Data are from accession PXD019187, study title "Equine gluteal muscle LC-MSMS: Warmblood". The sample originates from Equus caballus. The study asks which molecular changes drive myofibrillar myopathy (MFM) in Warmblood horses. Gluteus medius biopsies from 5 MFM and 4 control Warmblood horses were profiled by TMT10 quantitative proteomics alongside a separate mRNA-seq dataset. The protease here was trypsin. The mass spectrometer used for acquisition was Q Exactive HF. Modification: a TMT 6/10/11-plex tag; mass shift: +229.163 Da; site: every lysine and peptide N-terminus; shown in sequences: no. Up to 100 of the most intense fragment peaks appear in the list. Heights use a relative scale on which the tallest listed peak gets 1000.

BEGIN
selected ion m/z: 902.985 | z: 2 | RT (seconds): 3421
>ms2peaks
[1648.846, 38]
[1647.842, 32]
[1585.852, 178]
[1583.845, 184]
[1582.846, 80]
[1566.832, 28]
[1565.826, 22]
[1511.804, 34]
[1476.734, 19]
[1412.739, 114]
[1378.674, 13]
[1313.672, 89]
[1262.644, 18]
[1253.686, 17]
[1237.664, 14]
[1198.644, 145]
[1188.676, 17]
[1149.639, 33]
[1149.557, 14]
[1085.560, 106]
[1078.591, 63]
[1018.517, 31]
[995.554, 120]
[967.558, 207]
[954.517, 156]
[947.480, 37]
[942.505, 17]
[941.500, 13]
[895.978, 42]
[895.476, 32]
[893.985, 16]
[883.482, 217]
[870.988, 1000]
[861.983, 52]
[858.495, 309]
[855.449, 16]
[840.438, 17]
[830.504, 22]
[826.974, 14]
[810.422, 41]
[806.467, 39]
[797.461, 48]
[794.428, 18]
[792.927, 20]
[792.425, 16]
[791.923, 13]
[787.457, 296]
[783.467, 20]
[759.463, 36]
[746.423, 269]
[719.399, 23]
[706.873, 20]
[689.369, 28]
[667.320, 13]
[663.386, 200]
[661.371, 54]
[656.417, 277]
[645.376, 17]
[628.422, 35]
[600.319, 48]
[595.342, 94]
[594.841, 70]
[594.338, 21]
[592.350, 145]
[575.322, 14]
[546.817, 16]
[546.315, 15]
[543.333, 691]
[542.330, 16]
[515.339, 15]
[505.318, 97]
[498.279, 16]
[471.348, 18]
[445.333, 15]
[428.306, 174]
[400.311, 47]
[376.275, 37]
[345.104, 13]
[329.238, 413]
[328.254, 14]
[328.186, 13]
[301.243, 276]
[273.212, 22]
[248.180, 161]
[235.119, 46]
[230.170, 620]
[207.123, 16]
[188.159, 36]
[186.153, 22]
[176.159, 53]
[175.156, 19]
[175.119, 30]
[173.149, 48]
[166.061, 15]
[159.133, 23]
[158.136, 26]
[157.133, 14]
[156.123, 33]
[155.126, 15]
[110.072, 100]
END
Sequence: VVDLMAHM(+15.99)ASKE, probability 0.99
Mods: oxidation on M8
Precursor neutral mass: 1803.955 Da
Order taken from the database: K11-E12
Fragment assignments: 505.318 [y2]; 592.350 [y3]; 663.386 [y4]; 810.422 [y5]; 947.480 [y6]; 1018.517 [y7]; 1149.557 [y8]; 1262.644 [y9]; 1476.734 [y11]; 329.238 [b1]; 428.306 [b2]; 543.333 [b3]; 656.417 [b4]; 787.457 [b5]; 858.495 [b6]; 995.554 [b7]; 498.279 [b7++]; 575.322 [y3-NH3]; 645.376 [y4-H2O]; 746.423 [y5-CH4SO]; 883.482 [y6-CH4SO]; 954.517 [y7-CH4SO]; 1085.560 [y8-CH4SO]; 1198.644 [y9-CH4SO]; 1313.672 [y10-CH4SO]; 1412.739 [y11-CH4SO]; 1078.591 [b8-CH4SO]; 301.243 [a1]; 400.311 [a2]; 515.339 [a3]; 628.422 [a4]; 759.463 [a5]; 830.504 [a6]; 967.558 [a7]; 870.988 [p-CH4SO++]; 893.985 [p-H2O++]; 328.186 [internal VDL]; 110.072 [immonium H]; 230.170 [whole tag]